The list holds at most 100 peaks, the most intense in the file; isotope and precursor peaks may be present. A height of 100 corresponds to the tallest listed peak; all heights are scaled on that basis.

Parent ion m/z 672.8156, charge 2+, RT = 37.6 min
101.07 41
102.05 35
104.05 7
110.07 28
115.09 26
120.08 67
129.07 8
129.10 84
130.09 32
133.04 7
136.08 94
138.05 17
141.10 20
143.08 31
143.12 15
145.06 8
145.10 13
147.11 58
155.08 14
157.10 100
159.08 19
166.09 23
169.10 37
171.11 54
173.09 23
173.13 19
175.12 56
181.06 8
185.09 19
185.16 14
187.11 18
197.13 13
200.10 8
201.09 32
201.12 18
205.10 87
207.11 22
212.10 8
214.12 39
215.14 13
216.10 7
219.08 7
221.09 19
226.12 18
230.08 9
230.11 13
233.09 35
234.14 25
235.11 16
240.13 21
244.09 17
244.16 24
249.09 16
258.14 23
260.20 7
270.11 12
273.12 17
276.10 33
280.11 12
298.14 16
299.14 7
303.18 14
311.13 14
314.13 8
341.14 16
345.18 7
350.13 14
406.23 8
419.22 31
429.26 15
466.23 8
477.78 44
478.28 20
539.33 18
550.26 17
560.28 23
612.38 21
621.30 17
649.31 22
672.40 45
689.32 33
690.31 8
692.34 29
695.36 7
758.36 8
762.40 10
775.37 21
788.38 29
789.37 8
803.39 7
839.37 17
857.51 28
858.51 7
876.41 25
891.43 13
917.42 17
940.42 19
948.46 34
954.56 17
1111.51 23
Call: IGSFTM(+15.99)AAMGQSK
ID confidence: 99%
Modifications: oxidation on M6
Molecular formula: C56H93N15O19S2
Calculated mass: 1343.6214 Da
Mass error: -3.5 ppm
Matched intensity: 25%
Source protein: magnesium chelatase (PANT1444_LOCUS16355, A0A6T7T859)
Taxon: Phaeocystis antarctica
Measured neutral mass: 1343.617 Da
Order taken from the database: I1-G2, G10-Q11
Annotated peaks:
mz,ion
101.07,Q immonium
104.05,M immonium
120.08,F immonium
129.10,y1-H2O
130.09,y1-NH3
143.12,a2
147.11,y1
171.11,b2
234.14,y2
240.13,b3-H2O
258.14,b3
273.12,int GQS
345.18,y3-NH3
419.22,y4
550.26,y5
621.30,y6
692.34,y7
839.37,y8
940.42,y9
Apparently also in the isolation window: TMYGELGDASATK, 2+, precursor 672.31. Ions: b2 233.09, y4 406.23, y7 649.31, y8 762.40, y10 948.46

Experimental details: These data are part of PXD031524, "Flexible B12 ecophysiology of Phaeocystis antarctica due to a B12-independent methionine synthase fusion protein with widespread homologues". Organism(s): Phaeocystis antarctica. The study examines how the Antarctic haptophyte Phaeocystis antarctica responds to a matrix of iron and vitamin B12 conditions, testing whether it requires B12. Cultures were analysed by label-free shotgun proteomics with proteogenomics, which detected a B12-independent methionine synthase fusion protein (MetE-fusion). The protease used was trypsin. Acquisition was done on Q Exactive.